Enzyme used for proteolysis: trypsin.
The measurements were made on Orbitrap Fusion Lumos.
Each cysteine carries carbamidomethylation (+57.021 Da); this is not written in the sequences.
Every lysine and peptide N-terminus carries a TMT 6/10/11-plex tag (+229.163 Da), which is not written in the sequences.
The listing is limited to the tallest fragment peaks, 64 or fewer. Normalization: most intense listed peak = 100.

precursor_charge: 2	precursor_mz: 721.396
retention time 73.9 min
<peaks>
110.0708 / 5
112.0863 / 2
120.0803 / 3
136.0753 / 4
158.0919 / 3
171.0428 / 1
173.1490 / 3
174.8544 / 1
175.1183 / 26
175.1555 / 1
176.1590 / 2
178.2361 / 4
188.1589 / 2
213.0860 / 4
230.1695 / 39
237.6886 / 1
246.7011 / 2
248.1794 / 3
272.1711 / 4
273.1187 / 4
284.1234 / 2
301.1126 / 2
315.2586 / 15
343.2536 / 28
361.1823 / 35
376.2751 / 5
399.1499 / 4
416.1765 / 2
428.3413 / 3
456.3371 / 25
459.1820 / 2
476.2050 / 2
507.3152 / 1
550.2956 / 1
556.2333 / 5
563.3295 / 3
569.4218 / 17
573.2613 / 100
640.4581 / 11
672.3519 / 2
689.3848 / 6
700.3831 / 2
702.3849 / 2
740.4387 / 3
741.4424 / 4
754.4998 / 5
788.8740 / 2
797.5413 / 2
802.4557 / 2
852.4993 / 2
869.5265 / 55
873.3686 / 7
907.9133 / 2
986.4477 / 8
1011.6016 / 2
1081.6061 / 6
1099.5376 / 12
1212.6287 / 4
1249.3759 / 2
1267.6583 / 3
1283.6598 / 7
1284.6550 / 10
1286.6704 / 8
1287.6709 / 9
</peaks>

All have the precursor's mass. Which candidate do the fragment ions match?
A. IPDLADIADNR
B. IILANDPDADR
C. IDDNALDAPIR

Option B.

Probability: 99%
Peak labels: 112.0863 (immonium R-NH3) | 158.0919 (y(1)-NH3) | 175.1183 (y(1)) | 213.0860 (internal DP) | 230.1695 (tag ion) | 273.1187 (y(2)-NH3) | 284.1234 (internal PDA) | 301.1126 (internal AND) | 315.2586 (a(1)) | 343.2536 (b(1)) | 361.1823 (y(3)) | 399.1499 (internal DPDA) | 428.3413 (a(2)) | 456.3371 (b(2)) | 459.1820 (y(4)-NH3) | 476.2050 (y(4)) | 556.2333 (y(5)-NH3) | 569.4218 (b(3)) | 573.2613 (y(5)) | 640.4581 (b(4)) | 754.4998 (b(5)) | 852.4993 (b(6)-NH3) | 869.5265 (b(6)) | 873.3686 (y(8)) | 986.4477 (y(9)) | 1081.6061 (b(8)) | 1099.5376 (y(10)) | 1267.6583 (b(10))